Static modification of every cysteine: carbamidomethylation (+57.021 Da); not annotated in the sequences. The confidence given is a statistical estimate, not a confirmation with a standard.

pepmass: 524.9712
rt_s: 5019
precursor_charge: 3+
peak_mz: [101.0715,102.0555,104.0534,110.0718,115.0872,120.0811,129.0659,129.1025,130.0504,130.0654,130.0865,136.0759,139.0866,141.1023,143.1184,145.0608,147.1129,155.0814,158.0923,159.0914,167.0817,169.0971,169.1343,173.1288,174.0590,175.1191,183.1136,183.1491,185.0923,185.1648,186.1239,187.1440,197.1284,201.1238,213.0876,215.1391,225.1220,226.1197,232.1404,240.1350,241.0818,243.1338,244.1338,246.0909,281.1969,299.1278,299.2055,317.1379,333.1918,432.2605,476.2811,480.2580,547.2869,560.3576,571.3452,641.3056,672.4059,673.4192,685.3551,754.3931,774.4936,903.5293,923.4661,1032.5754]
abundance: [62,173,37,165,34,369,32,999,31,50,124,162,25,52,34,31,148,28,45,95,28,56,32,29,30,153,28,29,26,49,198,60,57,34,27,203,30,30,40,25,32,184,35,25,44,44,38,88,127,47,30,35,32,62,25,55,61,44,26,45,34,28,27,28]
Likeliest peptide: GKIELEETIKVWK
Reliability: 0.99
Molecular formula: C73H121N17O21
Calculated mass: 1571.8923 Da
Precursor mass error: -0.3 ppm
Cleavages seen: 9 of 12
Protein match: NADH dehydrogenase [ubiquinone] 1 alpha subcomplex subunit 6 (NDUFA6, P56556)
Protein positions: 86-98
Species: Homo sapiens
Order not fixed by the main ion series: G1-K2, E4-L5, T8-I9
Peaks accounted for: 147.1129 -> y1 | 333.1918 -> y2 | 432.2605 -> y3 | 560.3576 -> y4 | 774.4936 -> y6 | 903.5293 -> y7 | 1032.5754 -> y8 | 186.1239 -> b2 | 299.2055 -> b3 | 129.1025 -> y1-H2O | 130.0865 -> y1-NH3 | 169.0971 -> b2-NH3 | 281.1969 -> b3-H2O | 141.1023 -> b3-H2O++ | 102.0555 -> immonium E | 159.0914 -> immonium W

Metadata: This one is from Homo sapiens. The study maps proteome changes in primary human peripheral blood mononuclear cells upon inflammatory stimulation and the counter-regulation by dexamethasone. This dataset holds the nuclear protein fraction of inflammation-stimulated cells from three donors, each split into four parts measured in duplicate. Conditions of this sample: material: peripheral blood mononuclear cells; treatment: inflammatory stimulation; extract: nuclear proteins; method: Q Exactive LC-MS/MS. The peptides result from digestion with trypsin. Peptide fragmentation: HCD.